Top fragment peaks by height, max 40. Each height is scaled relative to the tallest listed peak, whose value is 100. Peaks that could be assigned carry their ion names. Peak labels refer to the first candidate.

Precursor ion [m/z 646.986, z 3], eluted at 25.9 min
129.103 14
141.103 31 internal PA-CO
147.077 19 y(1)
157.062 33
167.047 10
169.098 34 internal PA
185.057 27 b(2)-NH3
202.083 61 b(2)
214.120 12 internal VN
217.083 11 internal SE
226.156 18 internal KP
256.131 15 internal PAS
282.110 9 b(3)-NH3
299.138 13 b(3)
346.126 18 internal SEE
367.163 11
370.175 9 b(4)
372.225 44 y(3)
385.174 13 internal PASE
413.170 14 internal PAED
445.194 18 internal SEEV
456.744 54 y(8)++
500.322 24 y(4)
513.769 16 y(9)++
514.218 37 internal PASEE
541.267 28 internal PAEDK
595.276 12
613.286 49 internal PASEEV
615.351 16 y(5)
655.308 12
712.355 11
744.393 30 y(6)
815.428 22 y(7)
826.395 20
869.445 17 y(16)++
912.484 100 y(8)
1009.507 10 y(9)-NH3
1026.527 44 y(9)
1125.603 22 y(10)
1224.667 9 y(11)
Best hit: SNPASEEVVNPAEDKPKQ
Reliability: confident
Chemical formula: C81H131N23O32
Share of listed intensity explained: 87%
Protein match: NADH dehydrogenase [ubiquinone] iron-sulfur protein 3, mitochondrial (LOC113505291, A0A7E5WTW0)
Protein's organism: Trichoplusia ni
Precursor neutral mass: 1937.936 Da
Order not shown by the fragments: S1-N2, S5-E7, P16-K17

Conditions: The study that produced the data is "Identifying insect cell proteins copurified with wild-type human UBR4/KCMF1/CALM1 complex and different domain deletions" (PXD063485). Sample organism: Trichoplusia ni. Peptides were produced with trypsin as the protease. For these measurements the instrument was Orbitrap Exploris 480 and fragmentation was done by HCD.